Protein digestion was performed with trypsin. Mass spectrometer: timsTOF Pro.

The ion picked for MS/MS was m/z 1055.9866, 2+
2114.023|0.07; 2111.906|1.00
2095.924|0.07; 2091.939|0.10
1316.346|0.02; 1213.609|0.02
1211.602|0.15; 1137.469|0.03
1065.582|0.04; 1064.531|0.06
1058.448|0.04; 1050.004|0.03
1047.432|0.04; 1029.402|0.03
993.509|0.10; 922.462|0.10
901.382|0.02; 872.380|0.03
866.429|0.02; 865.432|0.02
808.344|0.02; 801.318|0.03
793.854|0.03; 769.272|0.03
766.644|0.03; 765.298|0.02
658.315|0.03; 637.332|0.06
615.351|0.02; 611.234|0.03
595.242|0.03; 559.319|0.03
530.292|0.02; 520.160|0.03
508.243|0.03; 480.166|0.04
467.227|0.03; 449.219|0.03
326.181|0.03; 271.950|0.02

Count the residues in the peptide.
Residue count: 19.

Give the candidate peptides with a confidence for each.
1. YNDSGTYVFAAGDIGIEYR	0.99

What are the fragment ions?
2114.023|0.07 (unassigned); 2111.906|1.00 (unassigned)
2095.924|0.07 (unassigned); 2091.939|0.10 (unassigned)
1316.346|0.02 (unassigned); 1213.609|0.02 (unassigned)
1211.602|0.15 (y11); 1137.469|0.03 (unassigned)
1065.582|0.04 (unassigned); 1064.531|0.06 (y10)
1058.448|0.04 (unassigned); 1050.004|0.03 (unassigned)
1047.432|0.04 (b9); 1029.402|0.03 (unassigned)
993.509|0.10 (y9); 922.462|0.10 (y8)
901.382|0.02 (unassigned); 872.380|0.03 (unassigned)
866.429|0.02 (y7 isotope); 865.432|0.02 (y7)
808.344|0.02 (unassigned); 801.318|0.03 (b7)
793.854|0.03 (unassigned); 769.272|0.03 (unassigned)
766.644|0.03 (unassigned); 765.298|0.02 (unassigned)
658.315|0.03 (unassigned); 637.332|0.06 (y5)
615.351|0.02 (unassigned); 611.234|0.03 (unassigned)
595.242|0.03 (unassigned); 559.319|0.03 (unassigned)
530.292|0.02 (unassigned); 520.160|0.03 (b5-NH3)
508.243|0.03 (unassigned); 480.166|0.04 (b4)
467.227|0.03 (y3); 449.219|0.03 (y3-H2O)
326.181|0.03 (unassigned); 271.950|0.02 (unassigned)